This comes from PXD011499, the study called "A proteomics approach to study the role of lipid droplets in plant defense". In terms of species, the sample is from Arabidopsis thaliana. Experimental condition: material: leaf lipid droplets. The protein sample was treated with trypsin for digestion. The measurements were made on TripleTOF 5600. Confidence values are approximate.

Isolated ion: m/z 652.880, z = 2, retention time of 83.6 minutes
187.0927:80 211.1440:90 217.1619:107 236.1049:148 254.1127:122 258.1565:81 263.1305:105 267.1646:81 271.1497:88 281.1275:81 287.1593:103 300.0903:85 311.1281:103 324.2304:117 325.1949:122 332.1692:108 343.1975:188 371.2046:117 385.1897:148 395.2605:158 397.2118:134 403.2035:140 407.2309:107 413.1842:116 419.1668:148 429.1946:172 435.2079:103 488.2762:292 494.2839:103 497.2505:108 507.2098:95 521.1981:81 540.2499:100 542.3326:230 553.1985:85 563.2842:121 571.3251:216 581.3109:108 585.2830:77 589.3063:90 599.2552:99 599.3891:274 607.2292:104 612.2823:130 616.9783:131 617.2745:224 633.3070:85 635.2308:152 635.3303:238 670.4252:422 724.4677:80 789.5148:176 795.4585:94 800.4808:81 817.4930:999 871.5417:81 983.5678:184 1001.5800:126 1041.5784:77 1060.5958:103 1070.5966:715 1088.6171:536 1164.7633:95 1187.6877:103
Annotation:
y(5) 488.2762
y(6) 635.3303
b(5) 599.3891
b(6) 670.4252
b(7) 817.4930
b(9) 1001.5800
b(10) 1088.6171
b(11) 1187.6877
b(2)-H2O 258.1565
b(7)-NH3 800.4808
b(9)-H2O 983.5678
b(10)-H2O 1070.5966
internal-PLIAF 542.3326
Leading candidate: KFPLIAFPSSVV
Match confidence: 99%
PTMs: none | Formula: C65H101N13O15 | Calculated mass: 1303.7540 Da | Cleavages seen: 6 of 11 | Residues whose order the peaks leave open: K1-I5, P8-S9